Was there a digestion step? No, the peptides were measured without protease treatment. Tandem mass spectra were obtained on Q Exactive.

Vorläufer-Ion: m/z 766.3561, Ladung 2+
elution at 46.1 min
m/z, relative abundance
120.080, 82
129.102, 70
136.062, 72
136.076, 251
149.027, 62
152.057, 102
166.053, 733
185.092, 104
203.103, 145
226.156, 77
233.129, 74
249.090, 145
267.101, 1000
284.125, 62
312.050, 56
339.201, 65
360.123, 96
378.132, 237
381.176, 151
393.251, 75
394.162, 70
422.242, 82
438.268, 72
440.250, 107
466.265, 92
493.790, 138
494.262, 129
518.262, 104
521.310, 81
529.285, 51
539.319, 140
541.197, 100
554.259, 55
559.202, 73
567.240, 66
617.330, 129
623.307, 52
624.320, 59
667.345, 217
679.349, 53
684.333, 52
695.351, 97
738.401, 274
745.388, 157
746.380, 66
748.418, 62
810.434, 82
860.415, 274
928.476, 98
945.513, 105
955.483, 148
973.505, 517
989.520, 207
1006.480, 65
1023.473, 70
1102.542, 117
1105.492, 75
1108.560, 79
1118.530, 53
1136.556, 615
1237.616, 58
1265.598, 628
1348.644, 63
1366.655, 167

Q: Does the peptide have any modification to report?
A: Yes. Modification list: oxidation on M12.

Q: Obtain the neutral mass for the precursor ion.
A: Computed: 1530.698 Da. Method: (m/z − 1.00728) × 2.

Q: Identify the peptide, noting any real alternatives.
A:
- YPKEVQDLYETM(+15.99) (0.99)

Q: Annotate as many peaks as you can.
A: 136.076 is imm. Y, 166.053 is y1, 203.103 is y2-CH4SO, 226.156 is internal-PK, 233.129 is a2, 249.090 is y2-H2O, 267.101 is y2, 378.132 is y3-H2O, 394.162 is internal-YET, 518.262 is b4, 541.197 is y4-H2O, 559.202 is y4, 617.330 is b5, 745.388 is b6, 860.415 is b7, 955.483 is b8-H2O, 973.505 is b8, 1136.556 is b9, 1237.616 is a10, 1265.598 is b10, 1348.644 is b11-H2O, 1366.655 is b11